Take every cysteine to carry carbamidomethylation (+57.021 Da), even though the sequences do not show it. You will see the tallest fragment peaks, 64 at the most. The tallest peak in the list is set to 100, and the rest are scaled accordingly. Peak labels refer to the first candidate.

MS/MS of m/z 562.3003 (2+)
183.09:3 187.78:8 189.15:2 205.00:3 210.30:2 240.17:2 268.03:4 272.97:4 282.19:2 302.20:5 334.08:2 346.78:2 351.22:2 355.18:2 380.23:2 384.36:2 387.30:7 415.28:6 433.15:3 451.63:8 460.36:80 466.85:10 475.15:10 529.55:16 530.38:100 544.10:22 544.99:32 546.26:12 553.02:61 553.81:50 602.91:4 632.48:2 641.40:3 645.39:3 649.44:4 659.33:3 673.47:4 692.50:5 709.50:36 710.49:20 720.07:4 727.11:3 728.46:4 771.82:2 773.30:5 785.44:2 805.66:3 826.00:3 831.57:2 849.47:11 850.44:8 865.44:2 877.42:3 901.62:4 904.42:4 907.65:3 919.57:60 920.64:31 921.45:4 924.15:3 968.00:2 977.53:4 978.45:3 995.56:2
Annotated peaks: 709.50: y6, 919.57: y8, 460.36: y8^2+, 302.20: b3, 415.28: b4, 649.44: b6, 849.47: b8, 977.53: b9, 901.62: y8-H2O, 451.63: y8-H2O^2+, 553.02: precursor-H2O^2+, 710.49: y6 iso1, 920.64: y8 iso1
Putative peptide: GM[Oxidation]PLPHAEKK
Est. probability: 99%
Calculated monoisotopic mass: 1122.5856 Da; Mass error: +0.4 ppm; Explained intensity: 46%; Measured neutral mass: 1122.586 Da

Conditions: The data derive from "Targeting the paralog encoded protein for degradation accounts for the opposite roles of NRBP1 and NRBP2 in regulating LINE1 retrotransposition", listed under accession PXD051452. The material is from Homo sapiens. Recorded for this sample: strain: MCF-7; material: cells; extract: immunoprecipitate, in-gel trypsin digest. The proteins had been digested by trypsin. Low-resolution MS/MS; allow 0.5 m/z on fragment masses.